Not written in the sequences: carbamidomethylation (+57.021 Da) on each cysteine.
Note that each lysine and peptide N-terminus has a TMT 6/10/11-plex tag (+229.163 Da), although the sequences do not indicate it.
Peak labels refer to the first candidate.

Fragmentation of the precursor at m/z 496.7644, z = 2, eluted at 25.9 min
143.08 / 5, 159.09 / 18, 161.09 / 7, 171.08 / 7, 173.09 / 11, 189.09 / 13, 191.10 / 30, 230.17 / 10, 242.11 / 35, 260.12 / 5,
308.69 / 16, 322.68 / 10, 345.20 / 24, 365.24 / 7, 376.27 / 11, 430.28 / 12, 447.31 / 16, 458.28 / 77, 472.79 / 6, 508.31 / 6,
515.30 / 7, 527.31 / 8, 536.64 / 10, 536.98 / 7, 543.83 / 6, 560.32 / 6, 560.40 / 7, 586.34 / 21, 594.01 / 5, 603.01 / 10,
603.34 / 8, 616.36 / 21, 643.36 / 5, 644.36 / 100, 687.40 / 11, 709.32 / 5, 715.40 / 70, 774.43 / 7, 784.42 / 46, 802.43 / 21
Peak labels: y2 +TA = 191.10; b1 +D = 345.20; b2 +L = 458.28; b3 +W = 644.36; b4 +A = 715.40; b5 +S = 802.43; y2-H2O = 173.09; y3-H2O = 260.12; b5-H2O = 784.42; a2 = 430.28; a3 = 616.36; a4 = 687.40; a5 = 774.43; int(ST-CO) = 161.09; int(ST-H2O) = 171.08; int(ST) = 189.09; imm W = 159.09; cleaved tag = 230.17
Best match: DLWASTA [95%]
Monoisotopic mass: 991.5178 Da
Source protein: Uncharacterized protein (CTHT_0026870, G0S6U1)
Protein positions: 354-360
Protein's organism: Chaetomium thermophilum
Observed mass: 991.514 Da

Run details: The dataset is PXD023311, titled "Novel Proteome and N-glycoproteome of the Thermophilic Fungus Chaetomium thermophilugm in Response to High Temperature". organism=Thermochaetoides thermophila. Recorded for this sample: strain: CGMCC 3.17990; material: mycelium; medium: CCM medium; time: 3 days growth; temperature: 30, 50 and 55 °C mixed in one TMT set; fraction: 14. Cleavage enzyme: trypsin. Note that the data were acquired on Q Exactive Plus with HCD fragmentation.